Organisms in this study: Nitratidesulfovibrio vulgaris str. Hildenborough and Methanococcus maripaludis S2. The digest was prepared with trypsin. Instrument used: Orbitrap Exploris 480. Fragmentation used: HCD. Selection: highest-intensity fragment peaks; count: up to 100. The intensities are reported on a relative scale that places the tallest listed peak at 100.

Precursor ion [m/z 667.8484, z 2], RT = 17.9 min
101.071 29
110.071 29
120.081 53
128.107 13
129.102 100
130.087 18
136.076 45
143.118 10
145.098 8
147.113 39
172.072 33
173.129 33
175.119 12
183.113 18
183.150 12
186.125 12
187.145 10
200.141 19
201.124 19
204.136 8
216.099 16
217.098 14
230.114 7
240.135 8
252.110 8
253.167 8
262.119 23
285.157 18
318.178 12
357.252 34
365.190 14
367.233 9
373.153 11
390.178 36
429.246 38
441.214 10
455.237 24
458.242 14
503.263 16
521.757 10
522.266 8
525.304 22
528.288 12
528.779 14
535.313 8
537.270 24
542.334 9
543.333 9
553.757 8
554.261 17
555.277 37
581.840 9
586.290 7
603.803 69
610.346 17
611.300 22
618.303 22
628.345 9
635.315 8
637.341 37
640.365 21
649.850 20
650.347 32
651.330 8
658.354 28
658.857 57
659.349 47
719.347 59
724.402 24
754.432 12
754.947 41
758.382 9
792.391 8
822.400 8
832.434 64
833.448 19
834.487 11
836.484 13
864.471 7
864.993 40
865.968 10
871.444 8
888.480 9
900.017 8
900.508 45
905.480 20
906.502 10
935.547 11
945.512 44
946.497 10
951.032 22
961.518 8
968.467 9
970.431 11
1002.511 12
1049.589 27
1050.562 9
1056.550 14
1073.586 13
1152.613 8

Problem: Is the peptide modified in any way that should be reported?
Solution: None to report.

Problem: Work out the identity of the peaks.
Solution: 147.113 [y1 +K]; 204.136 [y2 +G]; 318.178 [y3 +N]; 455.237 [y4 +H]; 618.303 [y5 +Y]; 719.347 [y6 +T]; 832.434 [y7 +I]; 945.512 [y8 +L]; 1073.586 [y9 +Q]; 262.119 [b2 +FN]; 390.178 [b3 +Q]; 503.263 [b4 +L]; 129.102 [y1-H2O]; 130.087 [y1-NH3]; 186.125 [y2-H2O]; 1056.550 [y9-NH3]; 528.288 [y9-H2O++]; 528.779 [y9-NH3++]; 373.153 [b3-NH3]; 101.071 [immonium Q]; 110.071 [immonium H]; 120.081 [immonium F]; 136.076 [immonium Y]

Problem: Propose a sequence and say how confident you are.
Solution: FNQLITYHNGK
Confidence in the match: secure

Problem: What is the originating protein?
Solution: Chromosome partition protein Smc (smc1, Q6LXF4, Methanococcus maripaludis), residues 61 to 71.

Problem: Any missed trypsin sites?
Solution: Missed sites: 0.

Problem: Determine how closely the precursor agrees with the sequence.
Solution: Theory gives m/z 667.8462; the error is then +3.3 ppm.